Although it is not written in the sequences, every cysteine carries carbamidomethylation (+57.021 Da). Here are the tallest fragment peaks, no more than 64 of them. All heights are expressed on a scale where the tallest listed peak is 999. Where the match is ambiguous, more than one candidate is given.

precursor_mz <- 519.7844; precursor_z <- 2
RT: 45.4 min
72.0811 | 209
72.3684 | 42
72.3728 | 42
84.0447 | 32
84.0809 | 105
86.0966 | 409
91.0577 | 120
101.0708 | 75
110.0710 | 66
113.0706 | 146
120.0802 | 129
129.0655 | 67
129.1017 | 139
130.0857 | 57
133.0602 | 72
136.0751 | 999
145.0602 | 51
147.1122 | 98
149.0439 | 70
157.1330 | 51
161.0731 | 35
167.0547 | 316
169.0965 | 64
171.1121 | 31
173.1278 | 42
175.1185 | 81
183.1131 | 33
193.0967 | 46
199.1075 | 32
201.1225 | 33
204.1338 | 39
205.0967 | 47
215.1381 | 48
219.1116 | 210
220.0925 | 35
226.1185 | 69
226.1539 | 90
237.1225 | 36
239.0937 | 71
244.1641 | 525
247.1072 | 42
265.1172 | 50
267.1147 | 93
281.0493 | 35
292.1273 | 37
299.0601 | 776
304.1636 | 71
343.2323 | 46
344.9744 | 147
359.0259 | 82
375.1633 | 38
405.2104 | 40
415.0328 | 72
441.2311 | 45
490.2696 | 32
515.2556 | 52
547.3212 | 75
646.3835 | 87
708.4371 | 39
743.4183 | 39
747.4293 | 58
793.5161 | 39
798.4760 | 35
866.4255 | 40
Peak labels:
imm. Y 136.0751
y2 244.1641
imm. V 72.0811
y1-H2O 129.1017
imm. F 120.0802
imm. K-NH3 84.0809
y1 147.1122
y2-H2O 226.1539
y6 646.3835
a2 101.0708
y5 547.3212
int. VGF 304.1636
b2 129.0655
y7 747.4293
y1-NH3 130.0857
y3 343.2323
int. TVGF 405.2104
b4-H2O 375.1633
b3 292.1273
Sequences that fit: {"AGYTVGFVPK": "near certain, 99%"}
Mass error: -0.3 ppm
Intensity explained: 42%
Cleavages seen: 7 of 9
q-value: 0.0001
Protein match: Lipoprotein (NITMOv2_2118, A0A0K2GC55)
Location: 183-192
Precursor neutral mass: 1037.554 Da
Residues whose order the peaks leave open: A1-G2, G6-F7

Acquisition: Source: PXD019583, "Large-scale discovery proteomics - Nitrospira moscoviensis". Taxonomy: Nitrospira moscoviensis. The proteins underwent trypsin digestion. Instrument of acquisition: Q Exactive.